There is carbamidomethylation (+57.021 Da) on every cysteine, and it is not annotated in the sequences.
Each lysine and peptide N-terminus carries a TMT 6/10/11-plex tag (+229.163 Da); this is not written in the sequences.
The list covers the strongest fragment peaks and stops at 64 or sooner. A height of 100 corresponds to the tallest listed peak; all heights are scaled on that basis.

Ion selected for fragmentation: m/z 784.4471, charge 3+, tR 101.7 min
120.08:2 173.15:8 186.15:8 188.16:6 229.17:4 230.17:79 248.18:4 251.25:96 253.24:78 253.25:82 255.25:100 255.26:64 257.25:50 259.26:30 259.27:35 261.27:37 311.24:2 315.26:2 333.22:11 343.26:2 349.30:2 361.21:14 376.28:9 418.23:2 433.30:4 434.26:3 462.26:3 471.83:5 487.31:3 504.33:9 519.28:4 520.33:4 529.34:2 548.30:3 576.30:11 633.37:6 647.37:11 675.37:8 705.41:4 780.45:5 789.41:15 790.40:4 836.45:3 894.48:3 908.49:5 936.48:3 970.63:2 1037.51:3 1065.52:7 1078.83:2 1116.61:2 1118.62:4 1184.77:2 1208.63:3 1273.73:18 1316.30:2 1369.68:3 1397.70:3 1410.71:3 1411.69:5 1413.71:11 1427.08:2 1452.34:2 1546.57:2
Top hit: IKNGVSTDIEMANSGK
Confidence: strong
Could also be: none
Modified residues: only the fixed ones | Chemical formula: C92[13C]12H178N23[15N]3O32S | Calculated mass: 2350.3135 Da | Share of listed intensity explained: 14% | Cleavages seen: 9 of 15 | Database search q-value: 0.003
Peak assignments: y1 +K 376.28; y2 +G 433.30; y3 +S 520.33; y5 +AN 705.41; y6 +M 836.45; b1 +I 343.26; b5 970.63; b6²⁺ +S 529.34; b8 +TD 1273.73; a1 315.26; intact tag 230.17

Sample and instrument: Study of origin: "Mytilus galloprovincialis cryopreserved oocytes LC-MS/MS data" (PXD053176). The sample derives from Mytilus galloprovincialis. Sample details: material: oocytes; multiplexed conditions: seawater control, DMSO 1.5 M, ethylene glycol 1.5 M, each cryoprotectant with flash freezing or monitored slow freezing; fraction: 6. Cleaved with trypsin. The instrument was LTQ Orbitrap Elite.